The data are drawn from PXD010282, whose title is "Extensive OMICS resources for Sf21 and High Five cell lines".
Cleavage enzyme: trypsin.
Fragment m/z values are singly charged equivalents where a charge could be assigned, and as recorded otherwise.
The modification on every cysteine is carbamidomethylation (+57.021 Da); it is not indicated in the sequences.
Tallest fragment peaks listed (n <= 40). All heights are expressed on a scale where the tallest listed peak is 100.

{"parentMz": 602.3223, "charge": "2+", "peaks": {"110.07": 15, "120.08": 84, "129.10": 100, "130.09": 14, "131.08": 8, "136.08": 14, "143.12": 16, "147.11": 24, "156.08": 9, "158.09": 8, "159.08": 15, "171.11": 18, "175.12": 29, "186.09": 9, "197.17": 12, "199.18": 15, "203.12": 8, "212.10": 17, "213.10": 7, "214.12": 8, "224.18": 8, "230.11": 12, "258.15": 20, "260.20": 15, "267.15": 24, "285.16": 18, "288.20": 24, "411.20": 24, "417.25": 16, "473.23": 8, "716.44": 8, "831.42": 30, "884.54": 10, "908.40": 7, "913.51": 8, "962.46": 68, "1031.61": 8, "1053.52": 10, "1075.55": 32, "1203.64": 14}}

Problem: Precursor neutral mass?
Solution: Using (m/z − 1.00728) × 2, the mass is 1202.630 Da.

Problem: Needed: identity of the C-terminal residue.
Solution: It is arginine (R).

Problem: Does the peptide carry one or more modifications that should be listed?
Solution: Modifications to report: none.

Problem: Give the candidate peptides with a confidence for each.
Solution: KLMGEIDELR
Est. probability: 0.99

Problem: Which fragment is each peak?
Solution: y_1 175.12, y_2 288.20, y_3 417.25, y_7 831.42, y_8 962.46, y_9 1075.55, y_1-NH3 158.09, b_2-H2O 224.18, precursor 1203.64

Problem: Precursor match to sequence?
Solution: The calculated value is m/z 602.3237, and the resulting error is -2.4 ppm.

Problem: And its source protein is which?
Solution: RNA-binding protein Luc7-like 2 isoform X1 (LOC126912548, A0A9R0E9U3, Spodoptera frugiperda), residues 154 to 163 (shared; other genes: 1).

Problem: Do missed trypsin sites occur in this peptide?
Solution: It contains 1, located after K1.

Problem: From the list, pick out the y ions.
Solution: y1, y2, y3, y7, y8 and y9.